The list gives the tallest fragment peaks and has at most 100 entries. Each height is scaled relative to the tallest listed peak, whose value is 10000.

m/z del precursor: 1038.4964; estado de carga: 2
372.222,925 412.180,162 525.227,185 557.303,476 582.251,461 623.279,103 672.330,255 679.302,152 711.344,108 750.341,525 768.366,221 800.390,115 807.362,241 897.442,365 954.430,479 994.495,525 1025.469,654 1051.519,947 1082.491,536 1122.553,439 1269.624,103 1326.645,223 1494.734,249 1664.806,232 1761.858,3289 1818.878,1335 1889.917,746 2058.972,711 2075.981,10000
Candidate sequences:
* GEAGPP[Oxidation]GPAGFAGPPGADGQPGAK, very likely, 90%
Formula: C90H134N26O31 | Monoisotopic mass: 2074.9708 Da | Precursor mass error: +3.6 ppm | Matched intensity: 95% | Bond coverage: 17 of 23 | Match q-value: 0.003 | Protein: Collagen alpha-1(I) chain (Col1a1, P11087) | Position in protein: 792-815 | Species: Mus musculus | Measured neutral mass: 2074.978 Da
Fragment ions: y_4 = 372.22 | y_6 = 557.30 | y_7 = 672.33 | y_9 = 800.39 | y_10 = 897.44 | y_11 = 994.50 | y_12 = 1051.52 | y_13 = 1122.55 | y_14 = 1269.62 | y_15 = 1326.65 | y_17 = 1494.73 | y_19 = 1664.81 | y_20 = 1761.86 | y_21 = 1818.88 | y_22 = 1889.92 | b_5 = 412.18 | b_6 = 525.23 | b_7 = 582.25 | b_8 = 679.30 | b_9 = 750.34 | b_10 = 807.36 | b_11 = 954.43 | b_12 = 1025.47 | b_13 = 1082.49 | prec = 2075.98

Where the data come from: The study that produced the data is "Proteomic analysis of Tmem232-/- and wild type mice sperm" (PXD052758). Organism(s): Mus musculus. Experimental condition: material: sperm from caudal epididymis; time: 8 weeks old; multiplexed genotypes: Tmem232 knockout and wild type. Digestion protease: trypsin. Measurements were performed with timsTOF Pro as the instrument. The software merged each recognised isotope cluster into one peak at charge 1.